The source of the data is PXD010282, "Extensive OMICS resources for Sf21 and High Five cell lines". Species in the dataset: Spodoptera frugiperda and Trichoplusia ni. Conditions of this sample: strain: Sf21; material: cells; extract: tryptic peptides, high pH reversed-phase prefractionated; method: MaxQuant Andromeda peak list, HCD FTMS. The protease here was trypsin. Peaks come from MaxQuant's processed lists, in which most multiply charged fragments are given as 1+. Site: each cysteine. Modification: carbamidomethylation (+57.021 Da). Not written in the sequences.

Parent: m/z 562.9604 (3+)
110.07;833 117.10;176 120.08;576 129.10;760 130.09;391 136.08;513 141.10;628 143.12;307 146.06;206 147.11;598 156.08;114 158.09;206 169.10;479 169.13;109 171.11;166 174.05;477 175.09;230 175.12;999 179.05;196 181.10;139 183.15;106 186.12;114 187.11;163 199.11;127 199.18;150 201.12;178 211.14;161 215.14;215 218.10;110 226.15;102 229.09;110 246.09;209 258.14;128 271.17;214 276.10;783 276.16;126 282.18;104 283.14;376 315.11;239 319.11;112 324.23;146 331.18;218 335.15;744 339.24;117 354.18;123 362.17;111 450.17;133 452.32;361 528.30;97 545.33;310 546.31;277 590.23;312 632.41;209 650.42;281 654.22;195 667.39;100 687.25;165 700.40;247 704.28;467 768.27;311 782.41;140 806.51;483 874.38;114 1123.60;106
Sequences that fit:
  KPLLPTVGINGM[+15.9949]DCR (prob. 99%)
Modifications: oxidation on M12
Elemental formula: C71H123N21O22S2
Precursor mass error: +0.0 ppm
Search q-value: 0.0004
Measured neutral mass: 1685.859 Da
Order taken from the database: K1-P2, P5-T6, V7-G8, N10-M12
Peak annotations: 158.09 -> y1-17, 175.12 -> y1, 226.15 -> b2, 258.14 -> internal TVG, 319.11 -> y5-17^2, 324.23 -> internal PLL, 335.15 -> y2, 339.24 -> b3, 450.17 -> y3, 452.32 -> b4, 590.23 -> y5-64, 632.41 -> b6-18, 650.42 -> b6, 704.28 -> y6-64, 768.27 -> y6, 806.51 -> b8, 874.38 -> y8-64